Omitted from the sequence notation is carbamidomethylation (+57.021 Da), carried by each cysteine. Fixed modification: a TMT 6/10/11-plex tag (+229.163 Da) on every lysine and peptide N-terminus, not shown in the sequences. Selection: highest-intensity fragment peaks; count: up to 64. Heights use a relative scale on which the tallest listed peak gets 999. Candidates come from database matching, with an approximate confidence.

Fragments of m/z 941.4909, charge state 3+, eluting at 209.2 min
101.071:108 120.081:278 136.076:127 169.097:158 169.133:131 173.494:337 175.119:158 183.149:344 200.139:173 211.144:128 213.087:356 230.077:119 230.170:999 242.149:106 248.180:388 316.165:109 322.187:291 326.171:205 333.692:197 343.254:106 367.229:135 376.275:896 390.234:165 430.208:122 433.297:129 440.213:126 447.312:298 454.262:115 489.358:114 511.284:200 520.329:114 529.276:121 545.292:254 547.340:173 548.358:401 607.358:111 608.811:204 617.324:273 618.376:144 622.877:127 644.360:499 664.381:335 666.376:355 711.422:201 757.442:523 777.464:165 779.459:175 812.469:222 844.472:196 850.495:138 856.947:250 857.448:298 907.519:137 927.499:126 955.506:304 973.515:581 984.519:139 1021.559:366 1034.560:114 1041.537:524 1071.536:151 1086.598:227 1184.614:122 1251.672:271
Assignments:
y1 376.275
y2 447.312
y3 548.358
y4 711.422
y5 812.469
y6 927.499
y7 984.519
y8 1041.537
y10 1251.672
b2 545.292
b3 644.360
b4 757.442
b5 844.472
b6 973.515
b7 1086.598
b6-H2O 955.506
int(GGD) 230.077
int(PIGGD) 440.213
imm(Q) 101.071
imm(Y) 136.076
tag ion 230.170
ID: WEVISELQNDQPIGGDTYTAK
Probability correct: 99%
Theoretical neutral mass: 2821.4540 Da
Bonds covered: 15 of 20
Stretches of unproven order: W1-E2, Q8-Q11, P12-I13

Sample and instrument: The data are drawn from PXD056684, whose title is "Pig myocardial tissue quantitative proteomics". The sample was prepared from Sus scrofa domesticus. Experimental condition: strain: Large White; material: myocardial tissue. Proteolysis was carried out with trypsin. Fragmentation was carried out by HCD, with Orbitrap Fusion as the instrument.